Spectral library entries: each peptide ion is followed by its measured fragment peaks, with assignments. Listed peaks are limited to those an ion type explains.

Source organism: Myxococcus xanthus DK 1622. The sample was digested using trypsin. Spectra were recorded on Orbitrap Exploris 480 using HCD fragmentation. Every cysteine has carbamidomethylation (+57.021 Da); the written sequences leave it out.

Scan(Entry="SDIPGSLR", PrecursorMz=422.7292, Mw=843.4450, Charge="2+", mass_to_charge=np.array([265.158, 288.153, 288.202, 316.151, 321.700, 375.235, 432.257, 511.298, 512.284, 529.310, 642.392]), intensity=np.array([34, 1, 1, 3, 1, 2, 15, 1, 5, 100, 6]), assignment=["y5 2+", "a3", "y2", "b3", "y6 2+", "y3", "y4", "y5-H2O", "y5-NH3", "y5", "y6"])
Estimated confidence: very strong, 99%

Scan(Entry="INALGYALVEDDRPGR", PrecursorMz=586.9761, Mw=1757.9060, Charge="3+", mass_to_charge=np.array([282.145, 292.129, 299.171, 300.664, 329.193, 356.192, 358.179, 405.215, 472.236, 485.295, 528.777, 564.294, 600.323, 645.826, 674.336, 730.879, 766.397, 814.908, 823.418, 827.357, 844.393, 943.465, 1110.554]), intensity=np.array([3, 6, 35, 8, 10, 2, 4, 4, 4, 14, 7, 15, 10, 20, 100, 43, 66, 4, 36, 4, 3, 4, 2]), assignment=["b3-NH3", "GYA internal", "b3", "y5 2+", "y3", "NALG internal", "y6 2+", "ALGY internal", "y8 2+", "y4", "y9 2+", "y10 2+", "y5", "y11 2+", "y12 2+", "y13 2+", "y14 2+", "y15-NH3 2+", "y15 2+", "y7-NH3", "y7", "y8", "y10-NH3"])
Estimated confidence: very strong, 99%

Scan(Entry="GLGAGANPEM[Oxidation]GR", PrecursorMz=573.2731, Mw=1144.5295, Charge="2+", mass_to_charge=np.array([257.125, 271.176, 299.173, 314.147, 328.200, 356.193, 360.162, 379.178, 409.216, 424.196, 459.711, 488.220, 508.225, 513.282, 523.258, 524.253, 541.274, 564.264, 605.272, 655.314, 719.315, 783.373, 790.354, 847.373, 911.432, 918.413, 975.431]), intensity=np.array([7, 16, 6, 6, 5, 5, 7, 6, 6, 4, 4, 7, 4, 3, 5, 6, 30, 13, 100, 14, 42, 27, 19, 59, 16, 11, 38]), assignment=["GAGA internal", "a4", "b4", "AGAN internal", "a5", "b5", "y6 2+", "y3", "b6-H2O", "y8 2+", "y9 2+", "y10 2+", "y4", "a7", "b7-H2O", "b7-NH3", "b7", "prec-H2O 2+", "y5", "y6-CH4SO", "y6", "y8-CH4SO", "y7", "y8", "y10-CH4SO", "y9", "y10"])
Estimated confidence: very strong, 99%

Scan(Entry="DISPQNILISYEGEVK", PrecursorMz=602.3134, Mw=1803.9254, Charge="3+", mass_to_charge=np.array([316.152, 340.161, 427.194, 432.244, 453.246, 543.271, 561.289, 655.300, 724.352, 745.398, 751.364, 768.390, 788.912, 811.381, 845.466, 881.468, 924.468, 1037.552, 1264.672]), intensity=np.array([5, 25, 13, 25, 14, 7, 19, 20, 30, 9, 12, 30, 6, 100, 5, 12, 75, 42, 11]), assignment=["b3", "PQN internal", "SPQN internal", "y4", "PQNI internal", "y5-H2O", "y5", "b6", "y6", "y13 2+", "b7-NH3", "b7", "y14 2+", "y7", "y15 2+", "b8", "y8", "y9", "y11"])
Estimated confidence: very strong, 99%

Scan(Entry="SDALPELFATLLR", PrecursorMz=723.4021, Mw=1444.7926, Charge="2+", mass_to_charge=np.array([274.104, 340.188, 359.194, 387.190, 502.336, 530.314, 573.375, 586.856, 720.439, 833.519, 962.566, 1059.621, 1172.709]), intensity=np.array([60, 6, 6, 4, 4, 27, 6, 4, 11, 12, 7, 100, 3]), assignment=["b3", "LPE internal", "a4", "b4", "y4", "y9 2+", "y5", "y10 2+", "y6", "y7", "y8", "y9", "y10"])
Estimated confidence: very strong, 99%